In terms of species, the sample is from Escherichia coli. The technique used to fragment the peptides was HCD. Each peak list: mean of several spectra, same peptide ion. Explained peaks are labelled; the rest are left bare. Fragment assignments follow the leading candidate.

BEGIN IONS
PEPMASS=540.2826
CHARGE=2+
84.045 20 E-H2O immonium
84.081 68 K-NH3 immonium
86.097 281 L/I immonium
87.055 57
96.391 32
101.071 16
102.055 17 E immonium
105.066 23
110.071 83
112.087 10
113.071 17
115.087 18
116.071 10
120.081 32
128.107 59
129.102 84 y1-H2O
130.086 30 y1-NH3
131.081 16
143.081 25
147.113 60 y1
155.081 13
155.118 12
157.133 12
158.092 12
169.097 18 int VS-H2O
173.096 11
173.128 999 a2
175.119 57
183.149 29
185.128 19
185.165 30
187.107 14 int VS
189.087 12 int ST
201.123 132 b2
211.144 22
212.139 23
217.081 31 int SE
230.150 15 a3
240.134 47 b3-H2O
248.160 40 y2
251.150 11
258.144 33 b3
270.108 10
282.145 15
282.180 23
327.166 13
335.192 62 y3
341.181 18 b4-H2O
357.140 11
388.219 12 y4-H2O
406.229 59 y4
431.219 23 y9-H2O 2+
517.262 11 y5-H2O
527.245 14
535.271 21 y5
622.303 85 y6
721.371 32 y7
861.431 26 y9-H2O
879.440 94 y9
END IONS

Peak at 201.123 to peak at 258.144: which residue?
Gap of 57.021 observed, consistent with residue mass 57.021 for glycine (G).

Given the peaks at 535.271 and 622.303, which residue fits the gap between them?
Observed 87.032, residue mass 87.032, matched to serine (S).

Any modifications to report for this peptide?
No modification to report.

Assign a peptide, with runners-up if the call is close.
SIGTVSEASTK - 0.99

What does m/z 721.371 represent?
Identity of m/z 721.371: y7 - the last 7 residues (VSEASTK), charge 1+.